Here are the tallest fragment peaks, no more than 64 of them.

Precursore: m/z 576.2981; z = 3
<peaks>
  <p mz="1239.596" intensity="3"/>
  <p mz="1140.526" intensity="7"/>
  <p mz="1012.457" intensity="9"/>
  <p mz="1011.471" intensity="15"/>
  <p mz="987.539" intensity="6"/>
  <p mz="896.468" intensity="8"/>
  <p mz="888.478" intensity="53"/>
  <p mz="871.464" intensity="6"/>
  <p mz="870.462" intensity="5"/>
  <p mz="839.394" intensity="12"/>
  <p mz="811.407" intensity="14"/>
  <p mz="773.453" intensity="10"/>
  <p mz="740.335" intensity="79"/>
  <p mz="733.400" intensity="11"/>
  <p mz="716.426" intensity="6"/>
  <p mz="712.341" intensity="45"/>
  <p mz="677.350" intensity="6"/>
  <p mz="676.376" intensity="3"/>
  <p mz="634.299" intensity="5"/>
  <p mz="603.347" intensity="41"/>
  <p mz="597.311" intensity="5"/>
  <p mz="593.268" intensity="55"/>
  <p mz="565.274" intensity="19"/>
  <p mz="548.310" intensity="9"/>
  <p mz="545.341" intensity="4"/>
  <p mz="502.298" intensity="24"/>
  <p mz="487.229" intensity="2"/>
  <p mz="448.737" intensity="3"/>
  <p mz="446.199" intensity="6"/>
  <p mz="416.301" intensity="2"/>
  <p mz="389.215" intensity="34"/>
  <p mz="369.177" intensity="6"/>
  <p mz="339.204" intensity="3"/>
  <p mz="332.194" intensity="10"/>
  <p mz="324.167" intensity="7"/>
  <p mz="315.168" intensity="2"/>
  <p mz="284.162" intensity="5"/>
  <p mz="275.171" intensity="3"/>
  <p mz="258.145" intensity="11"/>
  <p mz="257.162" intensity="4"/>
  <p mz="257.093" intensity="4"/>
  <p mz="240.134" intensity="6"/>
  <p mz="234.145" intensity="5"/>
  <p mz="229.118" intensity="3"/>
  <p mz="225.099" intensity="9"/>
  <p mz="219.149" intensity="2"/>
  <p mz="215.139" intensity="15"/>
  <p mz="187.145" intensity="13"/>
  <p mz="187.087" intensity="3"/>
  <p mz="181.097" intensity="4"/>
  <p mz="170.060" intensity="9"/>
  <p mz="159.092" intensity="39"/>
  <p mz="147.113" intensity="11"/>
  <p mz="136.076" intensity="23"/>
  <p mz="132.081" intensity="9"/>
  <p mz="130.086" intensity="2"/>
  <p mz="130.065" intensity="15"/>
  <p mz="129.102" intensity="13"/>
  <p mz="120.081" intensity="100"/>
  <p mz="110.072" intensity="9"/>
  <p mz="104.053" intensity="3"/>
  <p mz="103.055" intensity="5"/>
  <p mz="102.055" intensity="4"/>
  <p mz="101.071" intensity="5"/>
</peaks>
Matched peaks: 101.07 [immonium Q] | 120.08 [immonium F] | 129.10 [y(1)-H2O] | 130.09 [y(1)-NH3] | 147.11 [y(1)] | 187.15 [LT-CO internal] | 215.14 [LT internal] | 257.16 [y(2)-H2O] | 258.15 [y(2)-NH3] | 275.17 [y(2)] | 315.17 [y(3)-NH3] | 332.19 [y(3)] | 389.22 [y(4)] | 446.20 [b(4)] | 502.30 [y(5)] | 565.27 [a(5)] | 593.27 [b(5)] | 603.35 [y(6)] | 712.34 [a(6)] | 716.43 [y(7)] | 740.34 [b(6)] | 773.45 [y(8)] | 870.46 [y(9)-H2O] | 871.46 [y(9)-H2O+i] | 888.48 [y(9)] | 987.54 [y(10)]
Likeliest peptide: DRSSFFVN(deam)GLTLGGQK
Estimated probability: 0.99
Mods: deamidation on N8 | Molecular formula: C76H119N21O25 | Error: +2.2 ppm | Intensity explained: 67% | Bond coverage: 12 of 15 | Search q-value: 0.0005 | Observed mass: 1725.872 Da | Residues the ladder does not order: D1-S4

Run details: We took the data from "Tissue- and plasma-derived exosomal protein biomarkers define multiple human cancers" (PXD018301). Organisms in this study: Homo sapiens and Mus musculus. Experimental condition: material: exosomes from cell culture supernatant; extract: sequential ultracentrifugation, tryptic digest. The proteins underwent trypsin digestion. Acquired with HCD fragmentation.